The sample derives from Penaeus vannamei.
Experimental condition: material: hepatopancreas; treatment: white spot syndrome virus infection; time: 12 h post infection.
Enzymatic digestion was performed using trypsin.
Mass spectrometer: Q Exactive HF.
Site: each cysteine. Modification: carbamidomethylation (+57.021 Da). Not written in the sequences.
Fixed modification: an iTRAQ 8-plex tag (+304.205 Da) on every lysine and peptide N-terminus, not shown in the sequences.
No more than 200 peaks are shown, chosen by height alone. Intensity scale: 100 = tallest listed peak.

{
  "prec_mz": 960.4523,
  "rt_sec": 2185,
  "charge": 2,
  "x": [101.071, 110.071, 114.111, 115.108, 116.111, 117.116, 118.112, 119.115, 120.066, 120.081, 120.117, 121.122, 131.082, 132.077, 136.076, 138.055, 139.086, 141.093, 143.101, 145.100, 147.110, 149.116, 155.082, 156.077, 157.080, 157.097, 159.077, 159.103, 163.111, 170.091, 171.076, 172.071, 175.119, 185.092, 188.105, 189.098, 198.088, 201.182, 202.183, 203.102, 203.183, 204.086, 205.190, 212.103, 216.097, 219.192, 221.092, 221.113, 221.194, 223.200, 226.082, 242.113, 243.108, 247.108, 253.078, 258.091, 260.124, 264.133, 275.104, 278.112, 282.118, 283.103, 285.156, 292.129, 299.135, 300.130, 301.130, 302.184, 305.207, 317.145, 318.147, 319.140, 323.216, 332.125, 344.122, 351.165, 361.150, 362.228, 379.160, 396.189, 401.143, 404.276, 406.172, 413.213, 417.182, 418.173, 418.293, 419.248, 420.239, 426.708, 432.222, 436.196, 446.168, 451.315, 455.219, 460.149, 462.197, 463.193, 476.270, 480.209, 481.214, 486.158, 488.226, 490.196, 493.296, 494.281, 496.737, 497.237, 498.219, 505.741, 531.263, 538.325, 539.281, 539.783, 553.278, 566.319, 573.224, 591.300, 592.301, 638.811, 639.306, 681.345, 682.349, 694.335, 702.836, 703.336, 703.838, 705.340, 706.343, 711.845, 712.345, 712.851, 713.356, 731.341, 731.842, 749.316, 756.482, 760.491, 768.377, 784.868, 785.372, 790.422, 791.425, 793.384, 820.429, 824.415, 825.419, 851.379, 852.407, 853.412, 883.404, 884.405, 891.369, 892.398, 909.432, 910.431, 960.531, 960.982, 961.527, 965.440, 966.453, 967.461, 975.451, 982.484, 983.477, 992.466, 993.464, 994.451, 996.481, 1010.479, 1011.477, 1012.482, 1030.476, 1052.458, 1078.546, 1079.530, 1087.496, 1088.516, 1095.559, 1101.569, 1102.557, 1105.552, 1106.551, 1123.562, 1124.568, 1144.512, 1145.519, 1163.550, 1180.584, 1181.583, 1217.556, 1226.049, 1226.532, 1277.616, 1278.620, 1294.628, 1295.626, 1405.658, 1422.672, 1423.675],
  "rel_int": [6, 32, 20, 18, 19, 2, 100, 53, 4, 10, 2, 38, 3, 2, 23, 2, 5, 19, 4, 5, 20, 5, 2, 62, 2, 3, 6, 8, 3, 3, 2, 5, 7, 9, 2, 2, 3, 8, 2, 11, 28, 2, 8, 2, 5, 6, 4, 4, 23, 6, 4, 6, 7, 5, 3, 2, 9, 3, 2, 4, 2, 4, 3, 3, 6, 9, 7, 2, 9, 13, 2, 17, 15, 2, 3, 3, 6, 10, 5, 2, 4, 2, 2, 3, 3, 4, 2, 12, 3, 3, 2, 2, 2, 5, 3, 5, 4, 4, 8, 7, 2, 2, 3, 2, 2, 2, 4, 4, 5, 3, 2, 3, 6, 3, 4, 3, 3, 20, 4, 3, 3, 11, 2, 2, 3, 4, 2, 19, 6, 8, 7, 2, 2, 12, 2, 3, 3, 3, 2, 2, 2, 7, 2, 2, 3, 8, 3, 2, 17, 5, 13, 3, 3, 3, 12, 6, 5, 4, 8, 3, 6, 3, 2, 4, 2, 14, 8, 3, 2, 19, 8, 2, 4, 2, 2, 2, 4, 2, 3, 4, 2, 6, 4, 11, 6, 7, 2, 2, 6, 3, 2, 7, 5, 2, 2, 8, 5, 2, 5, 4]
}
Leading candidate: GNDNFGTLGNQYGGTT
Probability: 0.99
Modifications: only the fixed ones
Calculated monoisotopic mass: 1918.8964 Da
Precursor mass error: -3.3 ppm
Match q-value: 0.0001
Neutral mass: 1918.890 Da
Termini: one end was not made by the enzyme
Residues the ladder does not order: Y12-G14
Fragment ions:
immonium Q	101.071
tag reporter	114.111
tag reporter	115.108
tag reporter	116.111
tag reporter	117.116
tag reporter	118.112
tag reporter	119.115
tag reporter	120.117
tag reporter	121.122
immonium Y	136.076
int(GGT-H2O)	198.088
y2-H2O	203.102
int(GGT)	216.097
y2	221.113
y3-H2O	260.124
int(YGG)	278.112
int(LGN)	285.156
int(GNQ)	300.130
y4-H2O	317.145
y4-H2O+i	318.147
int(NFG)	319.140
b1	362.228
int(YGGT)	379.160
int(NQY)	406.172
int(LGNQ)	413.213
int(GNQY)	463.193
b2	476.270
y5-H2O	480.209
y5-H2O+i	481.214
y5	498.219
b3	591.300
b3+i	592.301
b4	705.340
b4+i	706.343
a5	824.415
a5+i	825.419
b5	852.407
b5+i	853.412
b6-NH3	892.398
b6	909.432
b6+i	910.431
a7	982.484
b7-H2O	992.466
b7-H2O+i	993.464
y10-NH3	994.451
b7	1010.479
b7+i	1011.477
b7+2i	1012.482
b8-H2O	1105.552
b8-H2O+i	1106.551
b8	1123.562
b8+i	1124.568
b9-NH3	1163.550
b9	1180.584
b9+i	1181.583
b10-NH3	1277.616
b10-NH3+i	1278.620
b10	1294.628
b10+i	1295.626
b11-NH3	1405.658
b11	1422.672
b11+i	1423.675